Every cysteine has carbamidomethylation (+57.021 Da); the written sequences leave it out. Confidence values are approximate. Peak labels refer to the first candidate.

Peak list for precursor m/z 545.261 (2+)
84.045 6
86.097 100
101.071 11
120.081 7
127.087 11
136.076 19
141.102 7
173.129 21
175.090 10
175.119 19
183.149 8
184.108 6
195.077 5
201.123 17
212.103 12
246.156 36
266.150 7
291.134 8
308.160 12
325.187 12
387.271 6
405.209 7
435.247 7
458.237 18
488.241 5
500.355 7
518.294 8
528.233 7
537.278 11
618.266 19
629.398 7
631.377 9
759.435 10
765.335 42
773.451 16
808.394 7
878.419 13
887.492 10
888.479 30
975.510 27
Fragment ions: 175.12 (y1 +R), 246.16 (y2 +A), 458.24 (y4 +PD), 618.27 (y5 +C), 765.34 (y6 +F), 878.42 (y7 +L), 488.24 (y8 2+ +P), 212.10 (b2 +NP), 325.19 (b3 +L), 195.08 (b2-NH3), 308.16 (b3-NH3), 184.11 (a2), 86.10 (Imm-L/I), 120.08 (Imm-F)
Candidate peptides:
1. NPLFCPDAR: 99%
Modified residues: only the fixed ones
Calculated mass: 1088.5073 Da
Share of listed intensity explained: 51%
Bond coverage: 7 of 8
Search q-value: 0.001
Probable second peptide in the scan: AMQQLLTER, 2+, precursor 545.29. Ions: 405.21 (y3), 518.29 (y4), 631.38 (y5), 759.44 (y6), 887.49 (y7)

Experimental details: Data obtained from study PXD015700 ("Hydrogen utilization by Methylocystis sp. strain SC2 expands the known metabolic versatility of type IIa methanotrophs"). The material is from Methylocystis hydrogenophila. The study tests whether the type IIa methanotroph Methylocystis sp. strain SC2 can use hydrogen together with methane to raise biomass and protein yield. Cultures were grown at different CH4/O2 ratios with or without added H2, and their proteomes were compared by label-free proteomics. Experimental condition: strain: SC2; material: cells. The proteins were cleaved with trypsin. The mass spectrometer was Q Exactive.